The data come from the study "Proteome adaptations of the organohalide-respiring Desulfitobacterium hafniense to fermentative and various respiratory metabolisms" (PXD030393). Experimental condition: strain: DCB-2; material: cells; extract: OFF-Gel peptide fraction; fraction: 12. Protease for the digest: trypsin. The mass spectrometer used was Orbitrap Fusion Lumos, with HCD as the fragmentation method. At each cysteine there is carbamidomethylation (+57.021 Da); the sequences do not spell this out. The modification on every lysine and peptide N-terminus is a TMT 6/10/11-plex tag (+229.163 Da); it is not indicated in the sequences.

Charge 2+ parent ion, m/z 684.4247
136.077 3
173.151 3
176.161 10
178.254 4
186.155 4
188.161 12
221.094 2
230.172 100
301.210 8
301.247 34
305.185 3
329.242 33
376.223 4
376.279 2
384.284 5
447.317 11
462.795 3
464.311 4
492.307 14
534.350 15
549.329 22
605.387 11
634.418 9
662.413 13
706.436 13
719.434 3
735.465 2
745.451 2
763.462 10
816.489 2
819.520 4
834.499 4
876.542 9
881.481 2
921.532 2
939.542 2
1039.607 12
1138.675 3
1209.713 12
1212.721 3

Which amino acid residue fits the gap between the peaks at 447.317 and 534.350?
The interval measures 87.033 and matches serine (S), residue mass 87.032.

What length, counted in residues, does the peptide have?
A total of 9 residues.

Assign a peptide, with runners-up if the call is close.
VYGLTASKA (firm, 99%)

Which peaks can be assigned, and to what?
y_2 (447.317) | y_3 (534.350) | y_4 (605.387) | y_5 (706.436) | y_6 (819.520) | y_7 (876.542) | y_8 (1039.607) | b_1 (329.242) | b_2 (492.307) | b_3 (549.329) | b_4 (662.413) | b_5 (763.462) | b_6 (834.499) | b_7 (921.532) | b_5-H2O (745.451) | b_6-H2O (816.489) | a_1 (301.247) | a_2 (464.311) | a_4 (634.418) | a_5 (735.465) | internal YG (221.094) | imm Y (136.077) | cleaved tag (230.172)

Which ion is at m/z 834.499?
The ion b_6 gives the peak at m/z 834.499; it corresponds to the first 6 residues (VYGLTA), charge 1+.

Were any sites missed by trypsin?
The peptide has 1, after K8.

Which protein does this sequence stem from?
Putative cell wall binding repeat 2-containing protein (Dhaf_4483, B8FWI6), residues 922 to 930.